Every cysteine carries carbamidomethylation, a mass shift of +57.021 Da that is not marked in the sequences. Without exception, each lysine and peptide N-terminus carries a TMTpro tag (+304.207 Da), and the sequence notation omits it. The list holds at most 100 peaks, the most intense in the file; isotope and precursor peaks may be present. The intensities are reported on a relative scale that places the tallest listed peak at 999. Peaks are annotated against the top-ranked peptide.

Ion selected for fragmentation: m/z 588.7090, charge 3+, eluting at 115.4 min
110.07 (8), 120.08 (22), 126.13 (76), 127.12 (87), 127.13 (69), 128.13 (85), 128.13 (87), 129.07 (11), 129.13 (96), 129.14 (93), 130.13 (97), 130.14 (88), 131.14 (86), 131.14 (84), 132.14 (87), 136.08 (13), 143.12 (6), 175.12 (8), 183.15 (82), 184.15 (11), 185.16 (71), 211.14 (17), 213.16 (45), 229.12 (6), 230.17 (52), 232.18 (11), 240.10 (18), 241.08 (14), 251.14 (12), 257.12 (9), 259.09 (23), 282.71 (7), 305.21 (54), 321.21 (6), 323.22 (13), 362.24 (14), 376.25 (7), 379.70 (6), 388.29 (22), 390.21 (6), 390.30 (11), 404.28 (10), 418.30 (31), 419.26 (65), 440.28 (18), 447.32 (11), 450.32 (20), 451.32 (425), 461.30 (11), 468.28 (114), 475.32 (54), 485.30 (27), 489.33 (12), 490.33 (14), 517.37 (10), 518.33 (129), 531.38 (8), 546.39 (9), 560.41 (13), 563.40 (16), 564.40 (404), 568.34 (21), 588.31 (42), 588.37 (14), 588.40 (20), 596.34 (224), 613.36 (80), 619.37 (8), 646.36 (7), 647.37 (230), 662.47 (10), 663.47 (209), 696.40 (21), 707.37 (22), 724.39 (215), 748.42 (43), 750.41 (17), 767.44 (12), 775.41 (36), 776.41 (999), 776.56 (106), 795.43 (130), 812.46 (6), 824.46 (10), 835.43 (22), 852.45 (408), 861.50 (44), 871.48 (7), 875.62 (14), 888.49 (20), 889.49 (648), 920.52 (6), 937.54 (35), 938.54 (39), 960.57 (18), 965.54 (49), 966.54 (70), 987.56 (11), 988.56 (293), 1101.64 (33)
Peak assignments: 126.13 is reporter ion, 127.12 is reporter ion, 127.13 is reporter ion, 128.13 is reporter ion, 128.13 is reporter ion, 129.13 is reporter ion, 129.14 is reporter ion, 130.13 is reporter ion, 130.14 is reporter ion, 131.14 is reporter ion, 131.14 is reporter ion, 132.14 is reporter ion, 185.16 is int. LV-CO, 213.16 is int. LV, 229.12 is int. VE, 241.08 is int. EE-H2O, 259.09 is int. EE, 282.71 is y2^2+, 305.21 is intact tag, 419.26 is b1, 451.32 is y1, 490.33 is a2, 518.33 is b2, 546.39 is y2-H2O, 564.40 is y2, 619.37 is a3, 647.37 is b3, 663.47 is y3, 748.42 is a4, 776.41 is b4, 776.56 is y4, 861.50 is a5, 871.48 is b5-H2O, 875.62 is y5, 889.49 is b5, 960.57 is a6, 988.56 is b6, 1101.64 is b7
Best hit: NVEELVIVLK, 99%
Mods: only the fixed ones | Chemical formula: C69[13C]14H144N14[15N]4O22 | Error: -0.1 ppm | Explained intensity: 69% | Backbone bonds with an ion: 9 of 9 | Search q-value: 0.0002 | Protein's organism: Mus musculus | Measured neutral mass: 1763.105 Da | Stretches of unproven order: none

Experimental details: Sample: Mus musculus. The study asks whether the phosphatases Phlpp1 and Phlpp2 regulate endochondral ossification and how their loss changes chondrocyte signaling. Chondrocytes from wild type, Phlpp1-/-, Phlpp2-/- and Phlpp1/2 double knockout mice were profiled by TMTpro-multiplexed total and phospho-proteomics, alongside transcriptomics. Proteins were digested with trypsin. Mass spectrometer used: Orbitrap Fusion Lumos.